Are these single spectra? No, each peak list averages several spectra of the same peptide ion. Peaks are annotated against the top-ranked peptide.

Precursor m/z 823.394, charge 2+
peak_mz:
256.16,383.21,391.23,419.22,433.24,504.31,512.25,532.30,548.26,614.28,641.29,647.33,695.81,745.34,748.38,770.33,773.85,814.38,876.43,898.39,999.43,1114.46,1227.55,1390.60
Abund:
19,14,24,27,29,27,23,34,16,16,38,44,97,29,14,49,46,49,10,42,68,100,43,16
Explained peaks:
  383.21 y3+ +HAR
  512.25 y4+ +E
  641.29 y5+ +E
  770.33 y6+ +E
  898.39 y7+ +Q
  999.43 y8+ +T
  1114.46 y9+ +D
  1227.55 y10+ +L
  614.28 y10++
  1390.60 y11+ +Y
  695.81 y11++
  745.34 y12++ +V
  773.85 y13++ +G
  256.16 b3+ +VGV
  419.22 b4+ +Y
  532.30 b5+ +L
  647.33 b6+ +D
  748.38 b7+ +T
  876.43 b8+ +Q
  391.23 a4+
  504.31 a5+
  814.38 parent-H2O++
  433.24 internal GVYL
Possible peptides:
1. VGVYLDTQEEEHAR | 0.99
Modified residues: none | Share of listed intensity explained: 98% | Bond coverage: 11 of 13 | Order not shown by the fragments: H12-R14

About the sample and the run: Taxonomy: Zea mays. These are CID spectra.